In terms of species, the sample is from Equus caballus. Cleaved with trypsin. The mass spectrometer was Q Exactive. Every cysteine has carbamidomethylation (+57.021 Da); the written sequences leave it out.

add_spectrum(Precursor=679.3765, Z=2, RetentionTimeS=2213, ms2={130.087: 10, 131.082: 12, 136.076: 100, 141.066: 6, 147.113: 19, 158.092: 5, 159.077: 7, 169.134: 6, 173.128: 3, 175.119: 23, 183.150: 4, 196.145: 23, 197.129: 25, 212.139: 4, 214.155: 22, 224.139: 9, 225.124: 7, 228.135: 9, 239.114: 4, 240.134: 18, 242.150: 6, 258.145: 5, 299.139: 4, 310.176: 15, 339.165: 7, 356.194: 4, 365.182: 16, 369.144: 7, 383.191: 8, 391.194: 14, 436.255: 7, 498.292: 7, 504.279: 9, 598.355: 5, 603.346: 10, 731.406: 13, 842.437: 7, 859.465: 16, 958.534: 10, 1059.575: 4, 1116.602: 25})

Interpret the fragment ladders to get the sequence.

The precursor appears at m/z 679.3765 with charge 2+; its neutral mass is 1356.738 Da.

Stepping through the y ions from the C-terminus, beginning from water plus a proton (19.018):
y1 175.119: +156.101 = R
y3 391.194: +216.075 = a gap that may be D + T, or E + S (this step gives no order)
y4 504.279: +113.085 = L/I
y5 603.346: +99.067 = V
y6 731.406: +128.060 = Q
y7 859.465: +128.059 = Q
y8 958.534: +99.069 = V
y9 1059.575: +101.041 = T
y10 1116.602: +57.027 = G
Gap from the last y ion to MH+: 241.14 = a gap that may be L/I + Q (this step gives no order)

These steps get as far as <241.14>GTVQQVL<216.075>R, leaving the gaps open. L = Leu or Ile.

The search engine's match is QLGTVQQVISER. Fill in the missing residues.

QL accounts for the 241.14 gap (calc. 241.143).
SE accounts for the 216.075 gap (calc. 216.075).
The peptide's calculated mass is 1356.736 Da.

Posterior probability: 99%
Peak identities: [(175.119, "y(1)"), (391.194, "y(3)"), (504.279, "y(4)"), (603.346, "y(5)"), (731.406, "y(6)"), (859.465, "y(7)"), (958.534, "y(8)"), (1059.575, "y(9)"), (1116.602, "y(10)"), (242.150, "b(2)"), (158.092, "y(1)-NH3"), (842.437, "y(7)-NH3"), (224.139, "b(2)-H2O"), (225.124, "b(2)-NH3"), (383.191, "b(4)-NH3"), (214.155, "a(2)"), (240.134, "int GTV-H2O"), (258.145, "int GTV"), (356.194, "int VQQ")]